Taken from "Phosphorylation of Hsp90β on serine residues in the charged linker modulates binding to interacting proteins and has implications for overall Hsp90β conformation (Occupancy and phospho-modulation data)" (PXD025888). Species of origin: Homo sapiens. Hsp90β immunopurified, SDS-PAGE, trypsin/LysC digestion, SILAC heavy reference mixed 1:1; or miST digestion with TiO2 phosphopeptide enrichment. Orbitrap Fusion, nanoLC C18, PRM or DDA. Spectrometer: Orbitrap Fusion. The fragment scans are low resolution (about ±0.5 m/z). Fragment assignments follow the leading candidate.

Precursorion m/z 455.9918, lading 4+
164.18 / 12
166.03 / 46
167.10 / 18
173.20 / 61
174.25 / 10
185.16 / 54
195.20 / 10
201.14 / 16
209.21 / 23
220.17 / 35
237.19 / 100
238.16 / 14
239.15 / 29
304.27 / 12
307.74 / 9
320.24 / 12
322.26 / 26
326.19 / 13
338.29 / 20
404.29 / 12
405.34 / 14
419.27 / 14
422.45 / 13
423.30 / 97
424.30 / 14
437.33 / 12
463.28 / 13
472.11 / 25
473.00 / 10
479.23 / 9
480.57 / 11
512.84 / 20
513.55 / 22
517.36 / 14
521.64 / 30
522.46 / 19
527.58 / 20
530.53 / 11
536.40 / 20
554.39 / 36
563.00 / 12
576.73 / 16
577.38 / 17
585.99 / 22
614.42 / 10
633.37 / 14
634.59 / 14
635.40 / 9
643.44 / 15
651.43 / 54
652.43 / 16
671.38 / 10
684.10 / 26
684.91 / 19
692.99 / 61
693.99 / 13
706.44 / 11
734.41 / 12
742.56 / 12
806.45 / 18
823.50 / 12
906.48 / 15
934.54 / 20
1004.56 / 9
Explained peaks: 185.16 [y1] | 209.21 [a2] | 237.19 [b2] | 304.27 [y2-H2O] | 320.24 [b3-H2O] | 322.26 [y2] | 326.19 [y5++ or b6++] | 338.29 [b3] | 405.34 [y3-H2O] | 419.27 [b4-H2O] | 423.30 [y3] | 424.30 [y3 isotope] | 437.33 [b4] | 521.64 [b9++] | 536.40 [b5] | 554.39 [y4] | 585.99 [y9++ or b10++] | 633.37 [b6-H2O or y5-H2O] | 634.59 [b11++ or y10-H2O++] | 643.44 [y10++] | 651.43 [y5 or b6] | 692.99 [y11++] | 742.56 [y12++] | 1004.56 [y8]
Peptide matches:
1. VHTVVDR[Label:13C(6)15N(4)]PQQPMTHR[Label:13C(6)15N(4)] (confidence 99%)
Calculated mass: 1819.9379 Da
Error: +0.1 ppm
Bonds covered: 10 of 14
Protein: BAG family molecular chaperone regulator 3 (BAG3, O95817)
Position in protein: 295-309
Neutral mass: 1819.938 Da
Stretches of unproven order: V1-H2, D6-R7, P8-Q9, Q10-P11